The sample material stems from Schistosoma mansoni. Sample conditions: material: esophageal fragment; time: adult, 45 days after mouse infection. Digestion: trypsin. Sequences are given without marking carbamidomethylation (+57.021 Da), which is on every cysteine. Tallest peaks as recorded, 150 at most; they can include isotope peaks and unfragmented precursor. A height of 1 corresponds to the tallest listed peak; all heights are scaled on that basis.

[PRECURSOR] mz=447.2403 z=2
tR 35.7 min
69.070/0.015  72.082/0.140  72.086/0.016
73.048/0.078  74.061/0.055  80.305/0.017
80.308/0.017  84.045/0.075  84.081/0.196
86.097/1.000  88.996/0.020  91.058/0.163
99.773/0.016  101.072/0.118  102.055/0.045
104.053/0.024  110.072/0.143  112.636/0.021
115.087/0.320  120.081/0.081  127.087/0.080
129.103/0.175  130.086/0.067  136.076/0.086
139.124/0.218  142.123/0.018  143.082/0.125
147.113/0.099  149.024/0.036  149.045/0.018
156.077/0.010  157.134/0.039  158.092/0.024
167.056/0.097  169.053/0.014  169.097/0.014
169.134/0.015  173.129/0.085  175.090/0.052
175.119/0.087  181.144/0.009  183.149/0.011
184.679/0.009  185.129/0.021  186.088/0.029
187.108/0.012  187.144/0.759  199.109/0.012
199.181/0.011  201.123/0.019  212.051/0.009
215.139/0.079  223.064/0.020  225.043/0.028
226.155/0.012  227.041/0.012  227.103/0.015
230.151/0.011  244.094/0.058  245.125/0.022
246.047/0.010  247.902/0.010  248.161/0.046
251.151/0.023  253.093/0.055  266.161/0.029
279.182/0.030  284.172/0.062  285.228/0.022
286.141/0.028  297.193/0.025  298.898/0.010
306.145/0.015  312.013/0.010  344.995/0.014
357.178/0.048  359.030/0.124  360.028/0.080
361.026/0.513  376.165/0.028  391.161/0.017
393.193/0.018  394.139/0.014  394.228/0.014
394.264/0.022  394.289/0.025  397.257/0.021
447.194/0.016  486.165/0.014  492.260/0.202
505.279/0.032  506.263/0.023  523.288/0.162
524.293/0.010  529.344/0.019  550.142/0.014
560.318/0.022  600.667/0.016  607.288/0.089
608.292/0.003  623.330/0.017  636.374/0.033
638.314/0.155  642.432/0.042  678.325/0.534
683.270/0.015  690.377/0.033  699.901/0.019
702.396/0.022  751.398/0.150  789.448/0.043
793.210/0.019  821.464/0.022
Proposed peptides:
- AALDQFTK - 99%
PTMs: none
Elemental formula: C40H64N10O13
Precursor mass error: +0.7 ppm
Cleavages seen: 5 of 7
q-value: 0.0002
Protein match: Putative tropinone reductase (G4VFX0)
Organism: Schistosoma mansoni
Residues whose order the peaks leave open: Q5-F6
Identified fragments:
74.06	T immonium
84.05	Q-NH3 immonium
84.08	K-NH3 immonium
86.10	L/I immonium
101.07	Q immonium
115.09	a2
120.08	F immonium
129.10	y1-H2O
130.09	y1-NH3
143.08	b2
147.11	y1
230.15	y2-H2O
248.16	y2
357.18	internal LDQ
391.16	internal DQF
505.28	y4-H2O
506.26	y4-NH3
523.29	y4
524.29	y4 13C
638.31	y5
751.40	y6
Probable second peptide in the scan: KPAPEIAAYLHK (3+, m/z 446.59): b2 226.16, y2 284.17, b3 297.19, y3 397.26, y4 560.32, b6 636.37, y6 702.40